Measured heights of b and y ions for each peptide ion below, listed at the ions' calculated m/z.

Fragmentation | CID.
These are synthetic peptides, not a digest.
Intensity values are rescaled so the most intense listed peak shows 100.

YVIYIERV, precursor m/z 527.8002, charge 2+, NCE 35
```text
263.139: I = 59 "b2",
274.187: I = 4 "y2",
376.223: I = 23 "b3",
396.734: I = 15 "y6 2+",
403.230: I = 17 "y3",
446.269: I = 1 "y7 2+",
469.261: I = 51 "b7 2+",
516.314: I = 24 "y4",
539.286: I = 7 "b4",
652.370: I = 9 "b5",
679.377: I = 58 "y5",
781.413: I = 4 "b6",
792.461: I = 100 "y6",
891.530: I = 1 "y7",
937.514: I = 5 "b7"
```

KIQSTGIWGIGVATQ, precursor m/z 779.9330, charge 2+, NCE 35
```text
242.186: I = 1 "b2",
248.124: I = 9 "y2",
319.161: I = 13 "y3",
370.245: I = 6 "b3",
418.230: I = 3 "y4",
457.277: I = 19 "b4",
457.758: I = 3 "b8 2+",
475.251: I = 30 "y5",
486.269: I = 1 "b9 2+",
558.325: I = 9 "b5",
571.322: I = 1 "b11 2+",
588.335: I = 6 "y6",
615.346: I = 4 "b6",
620.856: I = 5 "b12 2+",
645.357: I = 39 "y7",
656.375: I = 10 "b13 2+",
706.898: I = 38 "b14 2+",
728.430: I = 51 "b7",
831.436: I = 45 "y8",
914.509: I = 51 "b8",
944.520: I = 3 "y9",
971.531: I = 8 "b9",
1001.541: I = 11 "y10",
1084.615: I = 100 "b10",
1102.589: I = 5 "y11",
1141.636: I = 6 "b11",
1189.621: I = 11 "y12",
1240.705: I = 44 "b12",
1311.742: I = 30 "b13",
1317.680: I = 5 "y13",
1412.790: I = 17 "b14"
```

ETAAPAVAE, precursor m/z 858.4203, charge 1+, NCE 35
```text
373.172: I = 3 "b4",
470.225: I = 1 "b5",
486.256: I = 95 "y5",
541.262: I = 10 "b6",
557.293: I = 17 "y6",
628.330: I = 8 "y7",
640.330: I = 100 "b7",
711.367: I = 67 "b8"
```

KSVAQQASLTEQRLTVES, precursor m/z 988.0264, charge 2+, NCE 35
```text
386.240: I = 4 "b4",
514.298: I = 4 "b5",
531.775: I = 3 "y9 2+",
636.333: I = 2 "b12 2+",
642.357: I = 7 "b6",
704.394: I = 18 "y6",
713.394: I = 15 "b7",
714.384: I = 12 "b13 2+",
731.381: I = 2 "y13 2+",
770.926: I = 14 "b14 2+",
795.410: I = 2 "y14 2+",
800.426: I = 8 "b8",
821.450: I = 32 "b15 2+",
830.929: I = 3 "y15 2+",
832.452: I = 37 "y7",
870.984: I = 65 "b16 2+",
913.510: I = 27 "b9",
923.979: I = 7 "y17 2+",
935.505: I = 100 "b17 2+",
961.495: I = 25 "y8",
1014.558: I = 7 "b10",
1062.543: I = 45 "y9",
1143.600: I = 25 "b11",
1175.627: I = 21 "y10",
1262.659: I = 58 "y11",
1271.659: I = 7 "b12",
1333.696: I = 44 "y12",
1427.760: I = 6 "b13",
1461.754: I = 20 "y13",
1540.844: I = 2 "b14",
1589.813: I = 13 "y14",
1641.892: I = 1 "b15",
1660.850: I = 14 "y15",
1759.918: I = 4 "y16",
1846.950: I = 6 "y17"
```

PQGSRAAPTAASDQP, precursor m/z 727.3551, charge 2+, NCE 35
```text
226.119: I = 3 "b2",
244.129: I = 3 "y2",
504.765: I = 4 "b11 2+",
517.225: I = 2 "y5",
526.273: I = 1 "b5",
542.773: I = 2 "y11 2+",
548.281: I = 2 "b12 2+",
588.262: I = 2 "y6",
597.310: I = 6 "b6",
605.794: I = 18 "b13 2+",
614.799: I = 17 "y13 2+",
668.347: I = 14 "b7",
669.823: I = 100 "b14 2+",
678.829: I = 4 "y14 2+",
786.363: I = 9 "y8",
857.400: I = 1 "y9",
866.448: I = 2 "b9",
937.485: I = 9 "b10",
1008.522: I = 12 "b11",
1095.554: I = 3 "b12",
1210.581: I = 17 "b13",
1228.592: I = 2 "y13"
```

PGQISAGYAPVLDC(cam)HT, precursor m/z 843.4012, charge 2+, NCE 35
```text
257.124: I = 2 "y2",
283.140: I = 33 "b3",
396.224: I = 21 "b4",
417.155: I = 20 "y3",
456.716: I = 2 "y8 2+",
483.256: I = 8 "b5",
532.182: I = 16 "y4",
538.247: I = 2 "y9 2+",
554.293: I = 14 "b6",
566.758: I = 2 "y10 2+",
602.277: I = 2 "y11 2+",
611.315: I = 9 "b7",
645.266: I = 29 "y5",
702.335: I = 3 "y13 2+",
744.334: I = 7 "y6",
766.364: I = 8 "y14 2+",
774.378: I = 53 "b8",
783.872: I = 100 "b15 2+",
794.875: I = 4 "y15 2+",
845.415: I = 4 "b9",
912.424: I = 77 "y8",
942.468: I = 2 "b10",
1041.536: I = 18 "b11",
1075.488: I = 34 "y9",
1132.509: I = 83 "y10",
1154.620: I = 13 "b12",
1203.546: I = 40 "y11",
1269.647: I = 26 "b13",
1290.578: I = 59 "y12",
1403.662: I = 13 "y13",
1429.678: I = 6 "b14"
```